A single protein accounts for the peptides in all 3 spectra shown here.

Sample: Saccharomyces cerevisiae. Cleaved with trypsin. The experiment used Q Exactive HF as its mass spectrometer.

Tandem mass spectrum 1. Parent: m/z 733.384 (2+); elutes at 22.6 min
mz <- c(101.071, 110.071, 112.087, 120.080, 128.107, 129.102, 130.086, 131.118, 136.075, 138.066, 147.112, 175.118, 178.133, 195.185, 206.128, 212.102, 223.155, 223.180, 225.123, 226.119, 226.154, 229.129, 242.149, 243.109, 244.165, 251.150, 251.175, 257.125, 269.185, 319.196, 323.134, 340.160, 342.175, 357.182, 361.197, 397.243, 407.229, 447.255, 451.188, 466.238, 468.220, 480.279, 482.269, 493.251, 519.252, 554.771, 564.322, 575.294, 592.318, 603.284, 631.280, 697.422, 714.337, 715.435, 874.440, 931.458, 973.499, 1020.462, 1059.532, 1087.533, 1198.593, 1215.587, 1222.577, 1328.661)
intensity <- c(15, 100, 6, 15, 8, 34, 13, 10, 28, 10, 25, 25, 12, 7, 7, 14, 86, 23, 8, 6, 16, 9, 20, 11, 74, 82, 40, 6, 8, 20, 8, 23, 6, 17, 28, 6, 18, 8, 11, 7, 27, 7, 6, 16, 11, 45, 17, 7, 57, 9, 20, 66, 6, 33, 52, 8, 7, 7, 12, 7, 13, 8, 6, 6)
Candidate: HLQNVPNQQYPK
Confidence in the match: almost certain
Annotated peaks: y1 at 147.112; y2 at 244.165; y3 at 407.229; y7 at 874.440; y8 at 973.499; b2 at 251.150; b4 at 493.251; b5 at 592.318; b8++ at 466.238; b9 at 1059.532; y1-H2O at 129.102; y1-NH3 at 130.086; y2-H2O at 226.154; y10-NH3 at 1198.593; b3-H2O at 361.197; b5-NH3 at 575.294; b10-NH3++ at 603.284; a2 at 223.155; a5 at 564.322; int PN at 212.102; int QQ-CO at 229.129; int LQ at 242.149; int QN at 243.109; int QQ at 257.125; int PNQ at 340.160; int QNV at 342.175; int PNQQ at 468.220; int PNQQY at 631.280; imm. Q at 101.071; imm. H at 110.071; imm. Y at 136.075

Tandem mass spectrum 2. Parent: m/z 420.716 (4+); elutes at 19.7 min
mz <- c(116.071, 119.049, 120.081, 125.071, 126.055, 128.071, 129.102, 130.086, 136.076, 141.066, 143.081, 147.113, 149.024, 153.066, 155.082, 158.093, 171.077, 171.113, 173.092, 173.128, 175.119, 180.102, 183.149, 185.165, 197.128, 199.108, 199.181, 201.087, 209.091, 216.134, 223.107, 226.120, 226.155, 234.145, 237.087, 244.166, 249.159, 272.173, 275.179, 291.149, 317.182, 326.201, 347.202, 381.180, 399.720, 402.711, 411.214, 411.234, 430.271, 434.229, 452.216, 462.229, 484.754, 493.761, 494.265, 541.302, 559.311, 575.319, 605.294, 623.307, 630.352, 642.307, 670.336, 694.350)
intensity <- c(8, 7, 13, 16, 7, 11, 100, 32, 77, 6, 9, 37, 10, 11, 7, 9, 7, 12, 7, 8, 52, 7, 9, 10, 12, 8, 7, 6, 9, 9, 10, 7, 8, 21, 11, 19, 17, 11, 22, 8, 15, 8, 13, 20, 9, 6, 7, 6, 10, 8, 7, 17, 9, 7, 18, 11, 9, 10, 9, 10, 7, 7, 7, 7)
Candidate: KPARPTM(ox)STAEIM(ox)SK
Confidence in the match: almost certain
Annotated peaks: y1 at 147.113; y2 at 234.145; y3 at 381.180; y4 at 494.265; y5 at 623.307; y6 at 694.350; b2 at 226.155; b6++ at 326.201; b7++ at 399.720; b9++ at 493.761; y1-H2O at 129.102; y1-NH3 at 130.086; y2-H2O at 216.134; y3-CH4SO at 317.182; y5-CH4SO at 559.311; y5-H2O at 605.294; b8-H2O++ at 434.229; b9-H2O++ at 484.754; int PARPTM(ox) at 670.336

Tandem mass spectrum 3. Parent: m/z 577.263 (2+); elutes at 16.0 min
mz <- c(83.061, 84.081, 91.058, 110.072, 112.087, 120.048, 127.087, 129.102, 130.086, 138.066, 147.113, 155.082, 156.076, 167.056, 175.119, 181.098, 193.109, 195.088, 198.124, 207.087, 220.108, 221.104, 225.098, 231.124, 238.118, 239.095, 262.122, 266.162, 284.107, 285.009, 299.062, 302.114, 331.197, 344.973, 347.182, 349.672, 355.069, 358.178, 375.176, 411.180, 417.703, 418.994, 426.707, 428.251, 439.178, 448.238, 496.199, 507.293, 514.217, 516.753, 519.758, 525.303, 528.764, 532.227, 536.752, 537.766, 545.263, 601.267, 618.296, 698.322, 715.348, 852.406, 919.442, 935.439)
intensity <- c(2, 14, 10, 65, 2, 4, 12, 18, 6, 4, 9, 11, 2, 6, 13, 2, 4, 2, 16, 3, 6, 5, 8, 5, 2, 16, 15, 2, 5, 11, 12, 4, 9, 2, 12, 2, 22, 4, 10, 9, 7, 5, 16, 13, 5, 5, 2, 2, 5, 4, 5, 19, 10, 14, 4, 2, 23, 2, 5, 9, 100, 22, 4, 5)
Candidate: GPM(ox)HPNNSQR
Confidence in the match: almost certain
Annotated peaks: y1 at 175.119; y5 at 618.296; y6 at 715.348; y6++ at 358.178; y7 at 852.406; y7++ at 426.707; b2 at 155.082; b3 at 302.114; b4 at 439.178; y5-NH3 at 601.267; y6-NH3 at 698.322; y7-H2O++ at 417.703; y8-CH4SO at 935.439; b3-CH4SO at 238.118; b3-H2O at 284.107; b4-CH4SO at 375.176; a2 at 127.087; a4 at 411.180; p-CH4SO++ at 545.263; int M(ox)HPN at 496.199; imm. H at 110.072; imm. R-NH3 at 112.087

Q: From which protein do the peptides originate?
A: Serine/threonine-protein kinase CLA4 (CLA4, P48562).

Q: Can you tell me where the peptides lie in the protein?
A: HLQNVPNQQYPK (334-345), GPMHPNNSQR (360-369), KPARPTMSTAEIMSK (518-532).

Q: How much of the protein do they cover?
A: 37/842 residues (4%).